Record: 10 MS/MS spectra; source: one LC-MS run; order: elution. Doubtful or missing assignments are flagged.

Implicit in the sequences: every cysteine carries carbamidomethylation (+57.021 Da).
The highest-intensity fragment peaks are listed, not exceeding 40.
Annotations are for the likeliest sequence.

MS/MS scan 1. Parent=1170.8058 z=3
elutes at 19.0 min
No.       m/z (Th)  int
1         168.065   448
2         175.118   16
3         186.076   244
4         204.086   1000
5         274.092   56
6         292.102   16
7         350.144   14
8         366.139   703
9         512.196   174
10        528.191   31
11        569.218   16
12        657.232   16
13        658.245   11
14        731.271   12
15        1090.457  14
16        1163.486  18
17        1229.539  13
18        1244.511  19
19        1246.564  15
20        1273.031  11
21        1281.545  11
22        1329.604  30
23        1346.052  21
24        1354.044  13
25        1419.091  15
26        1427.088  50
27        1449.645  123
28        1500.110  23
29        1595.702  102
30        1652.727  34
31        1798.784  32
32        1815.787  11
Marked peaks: none
Possible peptides: no reliable match
Precursor neutral mass: 3509.396 Da

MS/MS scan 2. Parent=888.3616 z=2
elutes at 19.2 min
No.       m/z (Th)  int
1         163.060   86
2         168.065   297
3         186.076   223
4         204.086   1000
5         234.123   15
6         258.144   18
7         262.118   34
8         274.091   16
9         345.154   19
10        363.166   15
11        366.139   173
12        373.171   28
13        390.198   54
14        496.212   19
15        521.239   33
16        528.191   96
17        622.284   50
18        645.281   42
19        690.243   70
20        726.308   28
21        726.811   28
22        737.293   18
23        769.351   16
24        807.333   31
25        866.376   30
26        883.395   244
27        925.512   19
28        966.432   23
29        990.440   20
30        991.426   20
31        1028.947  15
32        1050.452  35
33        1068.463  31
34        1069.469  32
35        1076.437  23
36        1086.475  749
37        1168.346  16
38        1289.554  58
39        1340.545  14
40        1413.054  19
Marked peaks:
  390.198 y3 +NEK
  521.239 y4 +M
  622.284 y5 +T
  769.351 y6 +F
  262.118 b2 +NF
  363.166 b3 +T
  737.293 b6 +MNE
  258.144 y2-18
  373.171 y3-17
  345.154 b3-18
  234.123 a2
  168.065 HexNAc-2H2O
  186.076 HexNAc-H2O
  204.086 HexNAc
  366.139 HexHexNAc
  528.191 Hex2HexNAc
  645.281 Y2(2+)
  726.308 Y3(2+)
  807.333 Y4(2+)
  883.395 Y0
  1086.475 Y1
  1289.554 Y2
  726.811 Y3(2+) M+1
Possible peptides:
* N[Glycan:HexNAc2Hex3]FTMNEK, 0.90
Precursor neutral mass: 1774.709 Da

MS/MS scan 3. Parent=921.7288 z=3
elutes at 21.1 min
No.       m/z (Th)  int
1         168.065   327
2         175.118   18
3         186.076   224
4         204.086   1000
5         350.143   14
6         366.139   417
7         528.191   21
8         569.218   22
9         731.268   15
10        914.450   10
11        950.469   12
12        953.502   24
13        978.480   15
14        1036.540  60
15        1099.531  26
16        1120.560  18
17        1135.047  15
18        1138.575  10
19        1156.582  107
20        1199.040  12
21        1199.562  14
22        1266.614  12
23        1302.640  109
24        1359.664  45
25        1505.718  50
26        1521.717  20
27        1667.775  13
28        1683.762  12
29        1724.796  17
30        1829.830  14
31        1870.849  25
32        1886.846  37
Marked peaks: none
Possible peptides: no reliable match
Precursor neutral mass: 2762.165 Da

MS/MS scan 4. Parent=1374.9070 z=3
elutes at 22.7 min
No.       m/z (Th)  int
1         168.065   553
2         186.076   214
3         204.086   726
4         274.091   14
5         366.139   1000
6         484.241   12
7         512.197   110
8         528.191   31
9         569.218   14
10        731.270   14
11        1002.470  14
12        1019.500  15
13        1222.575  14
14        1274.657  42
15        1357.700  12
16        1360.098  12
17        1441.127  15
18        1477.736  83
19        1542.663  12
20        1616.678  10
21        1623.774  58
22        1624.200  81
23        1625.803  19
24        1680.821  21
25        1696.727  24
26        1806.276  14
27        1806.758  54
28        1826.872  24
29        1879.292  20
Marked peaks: none
Possible peptides: unidentified
Precursor neutral mass: 4121.699 Da

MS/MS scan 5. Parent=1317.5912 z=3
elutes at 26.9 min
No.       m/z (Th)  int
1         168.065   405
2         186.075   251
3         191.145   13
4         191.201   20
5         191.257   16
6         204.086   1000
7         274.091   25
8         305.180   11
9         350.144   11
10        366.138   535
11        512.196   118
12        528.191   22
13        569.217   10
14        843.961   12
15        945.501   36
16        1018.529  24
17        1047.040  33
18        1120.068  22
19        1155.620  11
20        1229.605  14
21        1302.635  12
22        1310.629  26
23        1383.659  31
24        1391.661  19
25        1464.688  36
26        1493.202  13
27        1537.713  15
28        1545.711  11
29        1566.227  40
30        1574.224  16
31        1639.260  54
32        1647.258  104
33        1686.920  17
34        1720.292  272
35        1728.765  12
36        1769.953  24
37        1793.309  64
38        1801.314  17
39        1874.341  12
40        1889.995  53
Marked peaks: none
Possible peptides: not identified
Precursor neutral mass: 3949.752 Da

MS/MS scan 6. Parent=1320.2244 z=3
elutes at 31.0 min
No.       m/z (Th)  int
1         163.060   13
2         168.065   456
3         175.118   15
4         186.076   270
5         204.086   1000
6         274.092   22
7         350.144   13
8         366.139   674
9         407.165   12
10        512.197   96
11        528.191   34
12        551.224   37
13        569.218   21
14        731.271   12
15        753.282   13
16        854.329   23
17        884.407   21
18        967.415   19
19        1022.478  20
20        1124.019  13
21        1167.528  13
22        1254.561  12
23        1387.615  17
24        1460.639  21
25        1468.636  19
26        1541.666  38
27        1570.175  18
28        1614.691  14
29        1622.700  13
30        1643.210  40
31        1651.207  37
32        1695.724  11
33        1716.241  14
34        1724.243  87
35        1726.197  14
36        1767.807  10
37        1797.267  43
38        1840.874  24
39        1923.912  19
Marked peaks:
  175.118 y1 +R
  551.224 y4 +CSE
  753.282 y6 +SD
  854.329 y7 +T
  967.415 y8 +L
  1167.528 y10 +SL
  1254.561 y11 +S
  168.065 HexNAc-2H2O
  186.076 HexNAc-H2O
  204.086 HexNAc
  366.139 HexHexNAc
  512.197 HexHexNAcFuc
  528.191 Hex2HexNAc
  1022.478 Y1(2+)
  1124.019 Y2(2+)
  1840.874 Y0
Possible peptides:
* YLPVNSSLLTSDCSER with an N-glycan of about 2118 Da, composition not settled, 0.90
Precursor neutral mass: 3957.651 Da

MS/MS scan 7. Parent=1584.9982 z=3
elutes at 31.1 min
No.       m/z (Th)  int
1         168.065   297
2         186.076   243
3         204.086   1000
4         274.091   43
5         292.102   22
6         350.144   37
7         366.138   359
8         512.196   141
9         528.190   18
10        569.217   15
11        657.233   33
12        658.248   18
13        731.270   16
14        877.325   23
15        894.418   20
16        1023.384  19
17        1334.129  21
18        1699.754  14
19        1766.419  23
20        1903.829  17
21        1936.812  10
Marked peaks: none
Possible peptides: no reliable match
Precursor neutral mass: 4751.973 Da

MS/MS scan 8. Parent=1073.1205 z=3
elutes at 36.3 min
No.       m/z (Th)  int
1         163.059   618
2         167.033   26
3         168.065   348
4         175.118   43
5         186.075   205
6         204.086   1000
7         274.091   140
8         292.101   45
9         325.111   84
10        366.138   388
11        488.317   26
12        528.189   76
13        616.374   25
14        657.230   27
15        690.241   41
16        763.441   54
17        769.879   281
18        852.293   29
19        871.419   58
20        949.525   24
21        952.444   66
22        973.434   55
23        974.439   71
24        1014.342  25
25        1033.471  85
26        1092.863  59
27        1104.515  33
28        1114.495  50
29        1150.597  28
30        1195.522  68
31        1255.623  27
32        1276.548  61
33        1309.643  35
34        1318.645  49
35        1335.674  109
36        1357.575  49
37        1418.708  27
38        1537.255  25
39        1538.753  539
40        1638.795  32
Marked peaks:
  175.118 y1 +R
  488.317 y4 +SIL
  616.374 y5 +Q
  763.441 y6 +F
  949.525 y7 +W
  1150.597 y9 +NS
  168.065 HexNAc-2H2O
  186.075 HexNAc-H2O
  204.086 HexNAc
  274.091 NeuAc-H2O
  292.101 NeuAc
  366.138 HexHexNAc
  528.189 Hex2HexNAc
  657.230 HexHexNAcNeuAc
  769.879 Y1(2+)
  871.419 Y2(2+)
  952.444 Y3(2+)
  1033.471 Y4(2+)
  1114.495 Y5(2+)
  1335.674 Y0
  1538.753 Y1
Possible peptides:
* ANNSWFQSILR, glycosylated (about 1882 Da of glycan, composition uncertain), 0.90
Precursor neutral mass: 3216.340 Da

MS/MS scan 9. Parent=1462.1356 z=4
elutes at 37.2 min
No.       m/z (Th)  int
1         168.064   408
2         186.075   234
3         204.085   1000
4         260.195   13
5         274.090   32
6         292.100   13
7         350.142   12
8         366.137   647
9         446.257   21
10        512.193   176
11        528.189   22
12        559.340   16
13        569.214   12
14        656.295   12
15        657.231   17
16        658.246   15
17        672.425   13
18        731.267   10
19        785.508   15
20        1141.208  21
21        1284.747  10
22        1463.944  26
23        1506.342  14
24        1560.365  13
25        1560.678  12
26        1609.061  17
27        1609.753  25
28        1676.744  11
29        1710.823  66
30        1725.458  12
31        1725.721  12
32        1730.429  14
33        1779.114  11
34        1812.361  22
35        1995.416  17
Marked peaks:
  260.195 y2 +LK
  446.257 y4 +AD
  559.340 y5 +I
  672.425 y6 +L
  785.508 y7 +L
  1284.747 y12
  656.295 b6
  168.064 HexNAc-2H2O
  186.075 HexNAc-H2O
  204.085 HexNAc
  274.090 NeuAc-H2O
  292.100 NeuAc
  366.137 HexHexNAc
  512.193 HexHexNAcFuc
  528.189 Hex2HexNAc
  657.231 HexHexNAcNeuAc
  1710.823 Y1(2+)
  1812.361 Y2(2+)
Possible peptides:
* VAENNQPMNAHSN[Glycan:HexNAc6Hex6Fuc1NeuAc1]FTYDASNQVLLIADLK, 0.90
Precursor neutral mass: 5844.513 Da

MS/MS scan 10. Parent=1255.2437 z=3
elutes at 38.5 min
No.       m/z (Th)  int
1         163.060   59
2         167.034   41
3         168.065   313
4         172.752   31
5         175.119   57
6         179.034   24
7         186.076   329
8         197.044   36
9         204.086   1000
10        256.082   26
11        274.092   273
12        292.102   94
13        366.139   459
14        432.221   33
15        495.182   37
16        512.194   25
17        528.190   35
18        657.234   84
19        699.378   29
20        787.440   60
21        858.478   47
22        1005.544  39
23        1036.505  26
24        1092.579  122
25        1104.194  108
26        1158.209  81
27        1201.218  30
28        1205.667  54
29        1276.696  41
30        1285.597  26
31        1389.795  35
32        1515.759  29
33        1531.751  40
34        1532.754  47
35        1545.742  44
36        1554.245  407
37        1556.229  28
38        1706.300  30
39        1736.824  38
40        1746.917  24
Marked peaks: none
Possible peptides: none found
Precursor neutral mass: 3762.709 Da

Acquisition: The protein sample was treated with trypsin for digestion. How were the ions fragmented? By HCD.